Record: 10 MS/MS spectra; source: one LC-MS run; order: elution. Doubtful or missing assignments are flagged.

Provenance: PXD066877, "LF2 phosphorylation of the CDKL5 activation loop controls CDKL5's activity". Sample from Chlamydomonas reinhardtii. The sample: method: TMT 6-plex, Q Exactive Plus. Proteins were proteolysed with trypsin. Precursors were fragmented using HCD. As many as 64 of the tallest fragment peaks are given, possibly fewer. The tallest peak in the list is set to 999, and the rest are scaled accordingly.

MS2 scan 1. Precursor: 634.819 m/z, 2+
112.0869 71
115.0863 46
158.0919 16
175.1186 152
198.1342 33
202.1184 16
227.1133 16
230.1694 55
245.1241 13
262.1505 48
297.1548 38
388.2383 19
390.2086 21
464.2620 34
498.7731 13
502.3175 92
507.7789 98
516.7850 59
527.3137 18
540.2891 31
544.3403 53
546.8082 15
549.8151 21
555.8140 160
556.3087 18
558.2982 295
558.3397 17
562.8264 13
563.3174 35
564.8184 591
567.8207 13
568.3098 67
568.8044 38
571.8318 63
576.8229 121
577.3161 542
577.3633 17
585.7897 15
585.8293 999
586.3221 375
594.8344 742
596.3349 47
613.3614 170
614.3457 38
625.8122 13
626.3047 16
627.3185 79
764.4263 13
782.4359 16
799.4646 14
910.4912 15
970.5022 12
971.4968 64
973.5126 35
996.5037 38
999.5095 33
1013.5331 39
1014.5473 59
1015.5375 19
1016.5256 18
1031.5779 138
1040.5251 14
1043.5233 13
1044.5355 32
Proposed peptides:
1. (tmt)-GTRS(ph)PAQSR (85%)
2. (tmt)-GTRSPAQS(ph)R (15%)
These differ only in where the modification sits.
Peak annotations (best match): 112.0869: imm R-NH3, 158.0919: y1-NH3, 175.1186: y1, 230.1694: cleaved tag, 245.1241: y2-NH3, 262.1505: y2, 297.1548: int PAQ, 388.2383: b2, 390.2086: y3, 498.7731: b8-H3PO4++, 527.3137: b3-NH3, 540.2891: y5-H2O, 544.3403: b3, 558.2982: y5, 585.8293: parent-H3PO4++, 613.3614: b4-H3PO4, 625.8122: parent-H2O++, 626.3047: parent-NH3++, 627.3185: y6-H3PO4

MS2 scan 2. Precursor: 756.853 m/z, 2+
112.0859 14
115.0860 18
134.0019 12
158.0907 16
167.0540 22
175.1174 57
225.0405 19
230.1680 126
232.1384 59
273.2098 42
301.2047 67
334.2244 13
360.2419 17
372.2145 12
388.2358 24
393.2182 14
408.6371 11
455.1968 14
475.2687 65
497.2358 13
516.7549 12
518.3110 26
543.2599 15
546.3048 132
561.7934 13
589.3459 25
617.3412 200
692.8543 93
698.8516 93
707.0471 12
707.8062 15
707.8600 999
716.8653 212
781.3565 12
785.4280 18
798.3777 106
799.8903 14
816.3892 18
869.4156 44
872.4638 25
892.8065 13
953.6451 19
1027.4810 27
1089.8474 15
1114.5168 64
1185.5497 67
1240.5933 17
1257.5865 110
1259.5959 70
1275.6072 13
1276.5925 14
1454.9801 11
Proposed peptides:
1. (tmt)-ASSAAPASAGGGS(ph)GR (98%)
Peak annotations: 112.0859: imm R-NH3, 158.0907: y1-NH3, 175.1174: y1, 230.1680: cleaved tag, 232.1384: y2, 273.2098: a1, 301.2047: b1, 360.2419: a2, 388.2358: b2, 475.2687: b3, 518.3110: a4, 543.2599: y7-H3PO4, 546.3048: b4, 589.3459: a5, 617.3412: b5, 707.8600: parent-H3PO4++, 785.4280: b7, 798.3777: y10-H3PO4, 869.4156: y11-H3PO4, 872.4638: b8, 1027.4810: y13-H3PO4, 1114.5168: y14-H3PO4, 1240.5933: b14-H3PO4

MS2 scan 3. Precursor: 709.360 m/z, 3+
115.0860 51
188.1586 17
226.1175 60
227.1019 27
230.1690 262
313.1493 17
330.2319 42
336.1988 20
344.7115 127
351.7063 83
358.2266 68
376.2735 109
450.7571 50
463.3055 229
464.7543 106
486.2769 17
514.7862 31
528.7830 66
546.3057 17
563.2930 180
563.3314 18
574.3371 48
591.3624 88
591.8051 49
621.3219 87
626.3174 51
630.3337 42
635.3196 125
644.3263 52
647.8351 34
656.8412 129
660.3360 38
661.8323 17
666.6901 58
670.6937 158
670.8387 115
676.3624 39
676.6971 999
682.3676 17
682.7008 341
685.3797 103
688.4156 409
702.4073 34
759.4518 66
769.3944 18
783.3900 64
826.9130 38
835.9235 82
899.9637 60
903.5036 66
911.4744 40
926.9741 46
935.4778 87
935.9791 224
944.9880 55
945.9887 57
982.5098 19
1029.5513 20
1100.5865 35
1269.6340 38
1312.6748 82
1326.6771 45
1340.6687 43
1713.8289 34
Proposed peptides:
1. (tmt)-QTSRPEAGS(ph)GSAPQSK(tmt) (99%)
Peak annotations: 226.1175: int PQ, 227.1019: int PE, 230.1690: cleaved tag, 313.1493: int PQS, 330.2319: a1, 336.1988: y4-NH3++, 344.7115: y4++, 351.7063: b4++, 358.2266: b1, 376.2735: y1, 463.3055: y2, 464.7543: b6++, 528.7830: b8++, 546.3057: b3, 563.2930: b9-H3PO4++, 574.3371: y3-NH3, 591.3624: y3, 591.8051: b10-H3PO4++, 635.3196: b11-H3PO4++, 670.8387: b12-H3PO4++, 676.6971: parent-H3PO4+++, 685.3797: b4-NH3, 688.4156: y4, 702.4073: b4, 759.4518: y5, 783.3900: b14-H3PO4++, 826.9130: b15-H3PO4++, 903.5036: y7, 911.4744: b6-NH3, 982.5098: b7-NH3, 1029.5513: y9-H3PO4, 1100.5865: y10-H3PO4, 1269.6340: b11-H3PO4, 1326.6771: y12-H3PO4, 1340.6687: b12-H3PO4

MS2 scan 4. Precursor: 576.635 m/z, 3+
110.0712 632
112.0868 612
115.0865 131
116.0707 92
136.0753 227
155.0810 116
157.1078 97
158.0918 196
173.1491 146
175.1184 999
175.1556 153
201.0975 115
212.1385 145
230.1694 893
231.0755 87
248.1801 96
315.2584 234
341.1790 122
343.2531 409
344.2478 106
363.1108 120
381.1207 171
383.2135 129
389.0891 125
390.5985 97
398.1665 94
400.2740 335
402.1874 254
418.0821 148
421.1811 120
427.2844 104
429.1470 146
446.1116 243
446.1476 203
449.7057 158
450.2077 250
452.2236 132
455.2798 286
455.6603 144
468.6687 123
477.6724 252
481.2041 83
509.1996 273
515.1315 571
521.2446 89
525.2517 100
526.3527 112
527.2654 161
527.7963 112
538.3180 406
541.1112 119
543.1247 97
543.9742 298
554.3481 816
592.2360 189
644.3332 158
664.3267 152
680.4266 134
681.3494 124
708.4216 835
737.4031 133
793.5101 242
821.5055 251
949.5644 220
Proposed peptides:
1. (tmt)-LGPGPGLQHS(ph)GSRR (60%)
2. (tmt)-LGPGPGLQHSGS(ph)RR (40%)
These differ only in where the modification sits.
Peak annotations (best match): 110.0712: imm H, 112.0868: imm R-NH3, 157.1078: y1-H2O, 158.0918: y1-NH3, 175.1184: y1, 230.1694: cleaved tag, 315.2584: a1, 341.1790: y6-H3PO4++, 343.2531: b1, 400.2740: b2, 526.3527: a4, 543.9742: parent-H3PO4+++, 554.3481: b4, 644.3332: y13-H3PO4++, 680.4266: a6, 681.3494: y6-H3PO4, 708.4216: b6, 793.5101: a7, 821.5055: b7, 949.5644: b8

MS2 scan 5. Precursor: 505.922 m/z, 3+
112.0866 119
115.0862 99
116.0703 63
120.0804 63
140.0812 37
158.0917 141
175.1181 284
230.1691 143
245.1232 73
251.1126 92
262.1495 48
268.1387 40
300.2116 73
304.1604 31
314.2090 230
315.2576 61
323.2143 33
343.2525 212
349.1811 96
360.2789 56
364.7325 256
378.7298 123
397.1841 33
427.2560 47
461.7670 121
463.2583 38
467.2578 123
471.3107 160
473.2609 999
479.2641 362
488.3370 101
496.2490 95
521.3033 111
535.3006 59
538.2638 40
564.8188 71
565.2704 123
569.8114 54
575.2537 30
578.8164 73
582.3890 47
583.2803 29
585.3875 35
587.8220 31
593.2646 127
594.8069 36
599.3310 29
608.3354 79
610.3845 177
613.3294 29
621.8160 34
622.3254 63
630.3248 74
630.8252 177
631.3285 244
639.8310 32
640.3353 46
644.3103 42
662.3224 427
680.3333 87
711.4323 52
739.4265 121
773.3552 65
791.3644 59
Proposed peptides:
1. (tmt)-LQREPS(ph)FSSR (99%)
Peak annotations: 112.0866: imm R-NH3, 120.0804: imm F, 158.0917: y1-NH3, 175.1181: y1, 230.1691: cleaved tag, 245.1232: y2-NH3, 262.1495: y2, 314.2090: b3++, 315.2576: a1, 343.2525: b1, 349.1811: y3, 378.7298: b4++, 427.2560: b5++, 461.7670: b6-H3PO4++, 471.3107: b2, 473.2609: parent-H3PO4+++, 496.2490: y4, 535.3006: b7-H3PO4++, 538.2638: y9-H3PO4++, 565.2704: y5-H3PO4, 578.8164: b8-H3PO4++, 610.3845: b3-NH3, 662.3224: y6-H3PO4, 739.4265: b4-NH3, 791.3644: y7-H3PO4

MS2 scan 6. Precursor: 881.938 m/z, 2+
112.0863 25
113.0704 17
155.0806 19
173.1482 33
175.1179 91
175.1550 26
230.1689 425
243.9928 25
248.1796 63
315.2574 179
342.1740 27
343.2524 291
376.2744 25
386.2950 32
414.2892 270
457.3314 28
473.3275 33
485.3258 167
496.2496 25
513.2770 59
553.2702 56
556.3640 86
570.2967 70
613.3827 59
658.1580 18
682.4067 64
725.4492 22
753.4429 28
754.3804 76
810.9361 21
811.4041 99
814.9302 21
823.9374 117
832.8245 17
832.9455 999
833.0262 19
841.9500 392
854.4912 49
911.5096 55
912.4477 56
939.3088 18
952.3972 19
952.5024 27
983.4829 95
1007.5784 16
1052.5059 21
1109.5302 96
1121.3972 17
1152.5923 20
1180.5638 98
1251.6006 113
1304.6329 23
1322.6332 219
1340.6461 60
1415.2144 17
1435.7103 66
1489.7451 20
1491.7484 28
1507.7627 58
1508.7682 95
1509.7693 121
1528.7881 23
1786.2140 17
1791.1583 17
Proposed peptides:
1. (tmt)-LAAAGS(ph)ATGPSGPGPSR (99%)
Peak annotations: 112.0863: imm R-NH3, 155.0806: int GP, 175.1179: y1, 230.1689: cleaved tag, 315.2574: a1, 342.1740: y3-NH3, 343.2524: b1, 386.2950: a2, 414.2892: b2, 457.3314: a3, 485.3258: b3, 496.2496: y5-NH3, 513.2770: y5, 553.2702: y6-NH3, 556.3640: b4, 570.2967: y6, 613.3827: b5, 682.4067: b6-H3PO4, 753.4429: b7-H3PO4, 754.3804: y8, 811.4041: y9, 832.9455: parent-H3PO4++, 854.4912: b8-H3PO4, 911.5096: b9-H3PO4, 912.4477: y10, 983.4829: y11, 1052.5059: y12-H3PO4, 1109.5302: y13-H3PO4, 1180.5638: y14-H3PO4, 1251.6006: y15-H3PO4, 1322.6332: y16-H3PO4

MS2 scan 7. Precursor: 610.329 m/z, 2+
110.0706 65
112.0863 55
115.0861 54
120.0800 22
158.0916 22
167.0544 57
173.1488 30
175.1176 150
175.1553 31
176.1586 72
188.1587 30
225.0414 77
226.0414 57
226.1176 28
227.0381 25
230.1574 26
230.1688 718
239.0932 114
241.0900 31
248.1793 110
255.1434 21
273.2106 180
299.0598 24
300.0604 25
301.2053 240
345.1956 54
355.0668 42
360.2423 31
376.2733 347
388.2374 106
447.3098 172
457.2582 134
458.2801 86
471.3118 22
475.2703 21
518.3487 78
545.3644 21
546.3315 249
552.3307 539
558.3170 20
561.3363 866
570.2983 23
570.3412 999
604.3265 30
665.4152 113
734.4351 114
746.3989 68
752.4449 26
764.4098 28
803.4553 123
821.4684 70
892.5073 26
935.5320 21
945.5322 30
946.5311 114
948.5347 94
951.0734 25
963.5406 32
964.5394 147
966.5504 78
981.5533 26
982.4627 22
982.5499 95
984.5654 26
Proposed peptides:
1. (tmt)-ASS(ph)FAAK(tmt) (95%)
Peak annotations: 120.0800: imm F, 230.1688: cleaved tag, 273.2106: a1, 301.2053: b1, 360.2423: a2, 376.2733: y1, 388.2374: b2, 447.3098: y2, 457.2582: b3-H3PO4, 518.3487: y3, 561.3363: parent-H3PO4++, 604.3265: b4-H3PO4, 665.4152: y4, 734.4351: y5-H3PO4, 746.3989: b6-H3PO4, 821.4684: y6-H3PO4

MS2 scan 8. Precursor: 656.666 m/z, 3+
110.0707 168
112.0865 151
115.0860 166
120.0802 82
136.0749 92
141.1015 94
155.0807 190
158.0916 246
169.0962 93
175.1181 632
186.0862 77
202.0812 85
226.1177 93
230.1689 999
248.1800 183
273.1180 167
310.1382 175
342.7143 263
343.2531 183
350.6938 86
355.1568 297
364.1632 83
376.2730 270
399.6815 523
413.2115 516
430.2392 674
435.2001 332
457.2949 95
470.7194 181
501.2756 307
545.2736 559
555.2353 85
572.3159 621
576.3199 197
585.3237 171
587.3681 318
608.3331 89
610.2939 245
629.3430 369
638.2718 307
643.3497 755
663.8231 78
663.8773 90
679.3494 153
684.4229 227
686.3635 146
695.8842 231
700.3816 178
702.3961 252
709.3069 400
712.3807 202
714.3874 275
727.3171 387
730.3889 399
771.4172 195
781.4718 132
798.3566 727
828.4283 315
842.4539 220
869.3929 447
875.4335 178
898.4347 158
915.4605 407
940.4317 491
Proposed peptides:
1. (tmt)-SS(ph)ATAAAALSNAAAAPGTR (80%)
2. (tmt)-S(ph)SATAAAALSNAAAAPGTR (20%)
These differ only in where the modification sits.
Peak annotations (best match): 112.0865: imm R-NH3, 141.1015: int AP-CO, 155.0807: int PG, 158.0916: y1-NH3, 169.0962: int AP, 175.1181: y1, 186.0862: int NA, 202.0812: int SN, 226.1177: int APG, 230.1689: cleaved tag, 273.1180: int SNA, 413.2115: y4-NH3, 430.2392: y4, 501.2756: y5, 555.2353: b3, 572.3159: y6, 629.3430: b5-H3PO4, 638.2718: b4-H2O, 643.3497: y7, 700.3816: b6-H3PO4, 709.3069: b5-H2O, 714.3874: y8, 727.3171: b5, 771.4172: b7-H3PO4, 798.3566: b6, 828.4283: y9, 842.4539: b8-H3PO4, 869.3929: b7, 898.4347: y10-NH3, 915.4605: y10, 940.4317: b8

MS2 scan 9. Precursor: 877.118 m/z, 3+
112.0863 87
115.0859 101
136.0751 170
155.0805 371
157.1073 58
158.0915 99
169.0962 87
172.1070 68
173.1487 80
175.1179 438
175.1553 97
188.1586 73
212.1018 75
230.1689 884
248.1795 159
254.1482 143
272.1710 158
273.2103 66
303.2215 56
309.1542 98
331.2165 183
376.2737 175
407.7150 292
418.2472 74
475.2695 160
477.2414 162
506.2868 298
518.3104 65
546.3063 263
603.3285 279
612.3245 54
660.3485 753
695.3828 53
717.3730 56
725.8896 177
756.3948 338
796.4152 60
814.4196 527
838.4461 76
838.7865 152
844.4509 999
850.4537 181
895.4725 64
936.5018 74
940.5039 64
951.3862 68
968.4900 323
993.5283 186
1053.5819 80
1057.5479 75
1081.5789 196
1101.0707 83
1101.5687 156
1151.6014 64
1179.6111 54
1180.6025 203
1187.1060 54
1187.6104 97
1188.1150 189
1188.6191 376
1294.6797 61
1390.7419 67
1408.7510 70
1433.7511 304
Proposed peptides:
1. (tmt)-TSGAGGPGPGLPGVGEVRPLS(ph)ASSGR (95%)
Peak annotations: 112.0863: imm R-NH3, 155.0805: int GP, 157.1073: y1-H2O, 158.0915: y1-NH3, 175.1179: y1, 212.1018: int GGP, 230.1689: cleaved tag, 254.1482: int PGV, 303.2215: a1, 309.1542: int GPGP, 331.2165: b1, 418.2472: b2, 475.2695: b3, 477.2414: y5, 506.2868: y10-H3PO4++, 518.3104: a4, 546.3063: b4, 603.3285: b5, 660.3485: b6, 725.8896: y15-H3PO4++, 756.3948: y8-H3PO4, 796.4152: b8-H2O, 814.4196: b8, 844.4509: parent-H3PO4+++, 936.5018: y20-H3PO4++, 940.5039: a10, 968.4900: b10, 993.5283: y22-H3PO4++, 1053.5819: a11, 1057.5479: y24-H3PO4++, 1081.5789: b11, 1101.0707: y25-H3PO4++, 1101.5687: y25-H3PO4++ M+1

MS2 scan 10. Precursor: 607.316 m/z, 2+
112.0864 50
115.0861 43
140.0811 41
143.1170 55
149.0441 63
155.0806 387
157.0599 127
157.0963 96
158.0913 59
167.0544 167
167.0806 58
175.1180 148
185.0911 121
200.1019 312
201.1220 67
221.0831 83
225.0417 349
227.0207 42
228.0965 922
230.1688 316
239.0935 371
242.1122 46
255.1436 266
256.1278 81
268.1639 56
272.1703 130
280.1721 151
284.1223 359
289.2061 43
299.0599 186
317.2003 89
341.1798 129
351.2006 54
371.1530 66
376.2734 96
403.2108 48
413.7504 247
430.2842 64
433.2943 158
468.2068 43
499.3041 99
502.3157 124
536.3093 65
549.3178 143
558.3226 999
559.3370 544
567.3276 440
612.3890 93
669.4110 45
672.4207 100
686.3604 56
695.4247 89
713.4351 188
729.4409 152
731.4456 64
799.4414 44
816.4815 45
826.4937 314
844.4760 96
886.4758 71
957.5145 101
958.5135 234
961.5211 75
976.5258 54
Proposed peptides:
1. (tmt)-SLS(ph)LTMPR (75%)
2. (tmt)-SLSLT(ph)MPR (25%)
These differ only in where the modification sits.
Peak annotations (best match): 112.0864: imm R-NH3, 158.0913: y1-NH3, 175.1180: y1, 230.1688: cleaved tag, 255.1436: y2-NH3, 272.1703: y2, 289.2061: a1, 317.2003: b1, 403.2108: y3, 430.2842: b2, 499.3041: b3-H3PO4, 558.3226: parent-H3PO4++, 612.3890: b4-H3PO4, 686.3604: y6-H3PO4, 713.4351: b5-H3PO4, 799.4414: y7-H3PO4, 844.4760: b6-H3PO4